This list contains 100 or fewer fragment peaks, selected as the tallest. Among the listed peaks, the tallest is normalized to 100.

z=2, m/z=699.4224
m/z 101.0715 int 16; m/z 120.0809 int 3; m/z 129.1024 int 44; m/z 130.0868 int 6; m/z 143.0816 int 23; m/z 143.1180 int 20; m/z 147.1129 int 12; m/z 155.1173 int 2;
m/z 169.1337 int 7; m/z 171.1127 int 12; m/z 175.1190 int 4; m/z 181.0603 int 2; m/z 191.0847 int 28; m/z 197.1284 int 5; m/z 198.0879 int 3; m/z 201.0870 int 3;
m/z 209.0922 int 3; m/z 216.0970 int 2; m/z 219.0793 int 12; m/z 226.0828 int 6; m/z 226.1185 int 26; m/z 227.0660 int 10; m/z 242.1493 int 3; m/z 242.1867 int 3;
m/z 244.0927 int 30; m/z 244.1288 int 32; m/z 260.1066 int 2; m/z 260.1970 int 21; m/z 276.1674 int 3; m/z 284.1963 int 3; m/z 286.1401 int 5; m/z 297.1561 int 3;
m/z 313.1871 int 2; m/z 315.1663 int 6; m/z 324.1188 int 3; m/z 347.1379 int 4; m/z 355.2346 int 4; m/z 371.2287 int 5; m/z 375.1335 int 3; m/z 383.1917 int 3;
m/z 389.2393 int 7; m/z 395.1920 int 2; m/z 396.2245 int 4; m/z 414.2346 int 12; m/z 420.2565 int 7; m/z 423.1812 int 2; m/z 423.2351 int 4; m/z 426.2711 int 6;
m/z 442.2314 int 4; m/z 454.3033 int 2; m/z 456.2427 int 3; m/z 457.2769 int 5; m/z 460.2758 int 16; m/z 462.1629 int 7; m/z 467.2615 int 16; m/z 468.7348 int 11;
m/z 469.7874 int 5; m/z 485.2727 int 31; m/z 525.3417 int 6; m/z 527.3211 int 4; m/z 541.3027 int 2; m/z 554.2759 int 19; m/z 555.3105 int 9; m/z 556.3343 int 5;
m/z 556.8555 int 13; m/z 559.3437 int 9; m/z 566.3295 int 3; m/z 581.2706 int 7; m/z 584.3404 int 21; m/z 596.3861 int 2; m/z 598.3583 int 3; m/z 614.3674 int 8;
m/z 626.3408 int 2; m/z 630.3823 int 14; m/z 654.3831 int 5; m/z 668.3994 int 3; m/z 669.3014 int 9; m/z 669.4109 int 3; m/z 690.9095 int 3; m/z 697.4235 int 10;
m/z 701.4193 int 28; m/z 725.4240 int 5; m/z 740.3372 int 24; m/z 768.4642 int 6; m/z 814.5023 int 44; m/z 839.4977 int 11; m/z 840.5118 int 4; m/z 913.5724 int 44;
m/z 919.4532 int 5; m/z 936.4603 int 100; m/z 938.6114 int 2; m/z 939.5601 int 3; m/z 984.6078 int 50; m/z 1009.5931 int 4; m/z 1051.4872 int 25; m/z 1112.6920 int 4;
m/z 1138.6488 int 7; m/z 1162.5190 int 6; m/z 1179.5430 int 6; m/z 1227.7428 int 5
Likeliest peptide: GIDKAVIAAVAELK - secure
Theoretical neutral mass: 1396.8290 Da; Share of listed intensity explained: 54%; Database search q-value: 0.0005; Measured neutral mass: 1396.830 Da
Ion assignments: 147.1129 is y1, 260.1970 is y2, 389.2393 is y3, 460.2758 is y4, 559.3437 is y5, 630.3823 is y6, 701.4193 is y7, 814.5023 is y8, 913.5724 is y9, 984.6078 is y10, 556.8555 is y11^2, 614.3674 is y12^2, 171.1127 is b2, 286.1401 is b3, 414.2346 is b4, 485.2727 is b5, 584.3404 is b6, 697.4235 is b7, 768.4642 is b8, 839.4977 is b9, 420.2565 is b9^2, 469.7874 is b10^2, 1138.6488 is b12, 129.1024 is y1-H2O, 130.0868 is y1-NH3, 242.1867 is y2-H2O, 371.2287 is y3-H2O, 396.2245 is b4-H2O, 467.2615 is b5-H2O, 566.3295 is b6-H2O, 143.1180 is a2, 457.2769 is a5, 690.9095 is parent-NH3^2, 143.0816 is internal-AA, 201.0870 is internal-AE, 242.1493 is internal-AAV, 244.1288 is internal-DK, 284.1963 is internal-AVI, 313.1871 is internal-AAVA, 315.1663 is internal-DKA, 355.2346 is internal-AVIA
Further peaks fit a co-eluting peptide: SMQDPVADMFTR, charge 2, m/z 699.31; its peaks: 175.1190 is y1, 219.0793 is b2, 276.1674 is y2, 347.1379 is b3, 423.2351 is y3, 462.1629 is b4, 554.2759 is y4, 669.3014 is y5, 740.3372 is y6, 936.4603 is y8, 1051.4872 is y9, 1179.5430 is y10

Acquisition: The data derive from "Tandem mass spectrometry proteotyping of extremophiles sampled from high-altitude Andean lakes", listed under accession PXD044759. Environmental isolates cultivated from high-altitude Andean lakes were identified by tandem mass spectrometry proteotyping and compared with 16S rRNA gene sequencing. This dataset holds the shotgun proteome of isolate SS13, a potential new genus related to Chromatiaceae/Alteromonadaceae, searched against a Rheinheimera pan-proteome and its own genome-derived database. The peptides come from proteins digested with trypsin. Instrument used: Q Exactive HF.